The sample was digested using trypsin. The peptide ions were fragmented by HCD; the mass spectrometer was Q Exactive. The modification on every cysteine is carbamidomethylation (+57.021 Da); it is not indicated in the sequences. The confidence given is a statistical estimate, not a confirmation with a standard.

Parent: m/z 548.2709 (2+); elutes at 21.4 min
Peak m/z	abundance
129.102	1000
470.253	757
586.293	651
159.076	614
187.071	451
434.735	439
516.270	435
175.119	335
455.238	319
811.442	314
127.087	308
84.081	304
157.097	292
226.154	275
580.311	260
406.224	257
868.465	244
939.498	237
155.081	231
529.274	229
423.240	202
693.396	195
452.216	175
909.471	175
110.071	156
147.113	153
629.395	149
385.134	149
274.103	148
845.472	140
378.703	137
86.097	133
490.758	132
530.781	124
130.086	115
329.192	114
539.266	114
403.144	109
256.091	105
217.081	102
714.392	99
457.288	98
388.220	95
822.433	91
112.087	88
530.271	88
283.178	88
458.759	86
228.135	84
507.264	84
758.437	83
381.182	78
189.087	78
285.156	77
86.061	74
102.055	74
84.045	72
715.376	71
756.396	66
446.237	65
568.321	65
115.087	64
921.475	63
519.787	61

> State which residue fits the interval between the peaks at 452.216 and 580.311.
Difference 128.095, in line with lysine (K) (residue mass 128.095).

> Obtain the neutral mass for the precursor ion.
1094.527 Da, i.e. (m/z − 1.00728) × 2.

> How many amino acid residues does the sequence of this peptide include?
10 residues in total.

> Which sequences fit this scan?
1. DASELKASM(ox)K [firm]

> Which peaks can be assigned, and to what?
* 84.05 = imm. E-H2O
* 84.08 = imm. K-NH3
* 86.10 = imm. L/I
* 102.06 = imm. E
* 129.10 = y1-H2O
* 130.09 = y1-NH3
* 147.11 = y1
* 159.08 = a2
* 187.07 = b2
* 256.09 = b3-H2O
* 274.10 = b3
* 381.18 = y3
* 385.13 = b4-H2O
* 388.22 = y4-CH4SO
* 403.14 = b4
* 423.24 = y8-CH4SO++
* 446.24 = y8-H2O++
* 452.22 = y4
* 455.24 = y8++
* 458.76 = y9-CH4SO++
* 490.76 = y9++
* 516.27 = precursor-CH4SO++
* 539.27 = precursor-H2O++
* 580.31 = y5
* 629.40 = y6-CH4SO
* 693.40 = y6
* 758.44 = y7-CH4SO
* 822.43 = y7
* 845.47 = y8-CH4SO
* 909.47 = y8

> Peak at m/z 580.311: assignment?
m/z 580.311 is assigned as y5, that is, the last 5 residues (KASMK), charge 1+.

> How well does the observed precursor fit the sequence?
Theoretical m/z = 548.2712, thus error = -0.5 ppm.

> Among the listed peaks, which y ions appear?
y1, y3, y4, y5, y6, y7, y8 and y9.

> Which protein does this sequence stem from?
Annexin A2 (ANXA2, P07355), residues 110 to 119; number of other genes with the same peptide: 1.